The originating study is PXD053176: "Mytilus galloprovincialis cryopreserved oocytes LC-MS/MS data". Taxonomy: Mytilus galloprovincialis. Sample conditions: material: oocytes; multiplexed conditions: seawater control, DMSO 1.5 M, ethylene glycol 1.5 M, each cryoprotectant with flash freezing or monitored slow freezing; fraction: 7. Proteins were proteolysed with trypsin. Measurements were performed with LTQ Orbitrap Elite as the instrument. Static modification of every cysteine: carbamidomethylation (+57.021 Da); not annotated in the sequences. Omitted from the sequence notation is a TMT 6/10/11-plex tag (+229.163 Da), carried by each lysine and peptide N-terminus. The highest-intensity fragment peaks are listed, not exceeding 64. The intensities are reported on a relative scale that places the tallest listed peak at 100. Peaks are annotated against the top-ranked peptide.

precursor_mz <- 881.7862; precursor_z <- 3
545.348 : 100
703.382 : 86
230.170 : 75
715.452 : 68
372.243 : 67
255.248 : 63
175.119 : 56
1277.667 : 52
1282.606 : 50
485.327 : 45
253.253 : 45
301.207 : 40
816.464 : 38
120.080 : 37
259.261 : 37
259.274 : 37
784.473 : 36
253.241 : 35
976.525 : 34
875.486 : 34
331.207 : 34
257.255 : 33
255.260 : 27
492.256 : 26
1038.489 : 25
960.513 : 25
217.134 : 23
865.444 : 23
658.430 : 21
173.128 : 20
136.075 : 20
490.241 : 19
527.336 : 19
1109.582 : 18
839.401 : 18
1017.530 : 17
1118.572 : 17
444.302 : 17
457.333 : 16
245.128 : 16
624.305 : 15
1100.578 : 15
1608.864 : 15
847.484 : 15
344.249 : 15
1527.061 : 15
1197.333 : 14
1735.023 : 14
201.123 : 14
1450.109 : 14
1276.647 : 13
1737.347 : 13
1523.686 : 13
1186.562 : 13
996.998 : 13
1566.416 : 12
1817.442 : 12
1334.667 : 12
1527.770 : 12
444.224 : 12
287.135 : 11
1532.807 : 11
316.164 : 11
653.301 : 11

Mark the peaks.
mz,ion
175.119,y1 +R
490.241,y3 +WE
653.301,y4 +Y
839.401,y6 +SV
1038.489,y8 +AQ
1282.606,y10 +PF
444.302,b2 +TI
545.348,b3 +T
658.430,b4 +L
715.452,b5 +G
875.486,b6 +C
976.525,b7 +T
287.135,y2-17
527.336,b3-18
847.484,a6
316.164,int(PFA)
444.224,int(PFAQ)
120.080,immonium F
136.075,immonium Y
230.170,tag ion

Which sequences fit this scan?
TITLGCTVTANPFAQSVYWER 0.99